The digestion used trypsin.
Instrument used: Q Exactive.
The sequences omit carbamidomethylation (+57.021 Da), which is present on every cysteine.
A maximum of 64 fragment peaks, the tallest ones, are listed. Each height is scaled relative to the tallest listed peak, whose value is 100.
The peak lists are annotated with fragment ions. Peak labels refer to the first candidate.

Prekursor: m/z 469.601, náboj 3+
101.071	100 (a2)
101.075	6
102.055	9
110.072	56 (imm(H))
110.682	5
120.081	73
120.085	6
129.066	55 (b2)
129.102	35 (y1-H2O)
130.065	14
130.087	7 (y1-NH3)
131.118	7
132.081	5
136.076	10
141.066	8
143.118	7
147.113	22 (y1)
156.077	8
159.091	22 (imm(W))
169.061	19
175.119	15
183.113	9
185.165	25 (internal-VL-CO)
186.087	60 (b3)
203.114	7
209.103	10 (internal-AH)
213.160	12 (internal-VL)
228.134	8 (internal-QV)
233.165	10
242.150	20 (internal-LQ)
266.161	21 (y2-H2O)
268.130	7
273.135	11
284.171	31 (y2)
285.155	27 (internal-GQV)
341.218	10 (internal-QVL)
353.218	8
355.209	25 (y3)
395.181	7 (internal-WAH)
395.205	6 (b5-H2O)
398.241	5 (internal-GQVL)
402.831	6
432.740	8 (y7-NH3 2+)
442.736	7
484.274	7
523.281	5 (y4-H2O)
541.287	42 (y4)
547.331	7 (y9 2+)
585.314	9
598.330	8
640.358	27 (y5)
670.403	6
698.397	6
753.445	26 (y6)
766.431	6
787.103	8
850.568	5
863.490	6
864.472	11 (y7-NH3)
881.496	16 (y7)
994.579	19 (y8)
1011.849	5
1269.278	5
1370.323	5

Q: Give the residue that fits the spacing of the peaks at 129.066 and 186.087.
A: Between the peaks lies a gap of 57.021, matching glycine (G), for which the residue mass is 57.021.

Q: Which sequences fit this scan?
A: GAGQVLQLVWAHK, 0.99